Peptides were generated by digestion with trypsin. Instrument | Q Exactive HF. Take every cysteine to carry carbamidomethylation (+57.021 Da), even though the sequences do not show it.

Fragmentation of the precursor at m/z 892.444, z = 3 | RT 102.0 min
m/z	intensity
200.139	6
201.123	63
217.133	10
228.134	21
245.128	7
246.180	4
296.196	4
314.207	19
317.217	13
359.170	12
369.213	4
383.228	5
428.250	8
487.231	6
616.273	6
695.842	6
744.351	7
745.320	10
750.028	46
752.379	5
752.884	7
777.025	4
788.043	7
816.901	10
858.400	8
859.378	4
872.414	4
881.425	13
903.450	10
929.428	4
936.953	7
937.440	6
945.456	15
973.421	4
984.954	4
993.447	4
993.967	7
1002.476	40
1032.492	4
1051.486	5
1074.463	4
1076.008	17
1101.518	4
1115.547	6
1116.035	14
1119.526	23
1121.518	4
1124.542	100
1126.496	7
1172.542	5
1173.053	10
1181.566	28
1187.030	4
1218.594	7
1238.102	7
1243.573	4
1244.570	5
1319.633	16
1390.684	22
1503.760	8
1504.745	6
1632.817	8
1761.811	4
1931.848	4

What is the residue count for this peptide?
Residues: 24.

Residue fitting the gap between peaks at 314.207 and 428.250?
The separation is 114.043, consistent with asparagine (N) at residue mass 114.043.

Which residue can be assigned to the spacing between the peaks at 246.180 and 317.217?
Spacing 71.037 -> alanine (A), residue mass 71.037.

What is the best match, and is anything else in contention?
SIINPFNQEEIATVSEGEREDAVK
ID confidence: high

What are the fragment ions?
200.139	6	internal-IN-CO
201.123	63	b2
217.133	10	internal-PF-CO
228.134	21	internal-IN
245.128	7	internal-PF
246.180	4	y2
296.196	4	b3-H2O
314.207	19	b3
317.217	13	y3
359.170	12	internal-NPF
369.213	4	unassigned
383.228	5	unassigned
428.250	8	b4
487.231	6	internal-PFNQ
616.273	6	internal-PFNQE
695.842	6	y13^2+
744.351	7	unassigned
745.320	10	unassigned
750.028	46	unassigned
752.379	5	y14^2+
752.884	7	y14^2+ isotope
777.025	4	unassigned
788.043	7	y21^3+
816.901	10	y15^2+
858.400	8	unassigned
859.378	4	unassigned
872.414	4	y16-H2O^2+
881.425	13	y16^2+
903.450	10	y8
929.428	4	unassigned
936.953	7	unassigned
937.440	6	unassigned
945.456	15	y17^2+
973.421	4	unassigned
984.954	4	unassigned
993.447	4	unassigned
993.967	7	y18-NH3^2+
1002.476	40	y18^2+
1032.492	4	y9
1051.486	5	unassigned
1074.463	4	unassigned
1076.008	17	y19^2+
1101.518	4	y10-H2O
1115.547	6	unassigned
1116.035	14	unassigned
1119.526	23	y10
1121.518	4	unassigned
1124.542	100	y20^2+
1126.496	7	unassigned
1172.542	5	unassigned
1173.053	10	y21-NH3^2+
1181.566	28	y21^2+
1187.030	4	unassigned
1218.594	7	y11
1238.102	7	y22^2+
1243.573	4	unassigned
1244.570	5	unassigned
1319.633	16	y12
1390.684	22	y13
1503.760	8	y14
1504.745	6	unassigned
1632.817	8	y15
1761.811	4	unassigned
1931.848	4	unassigned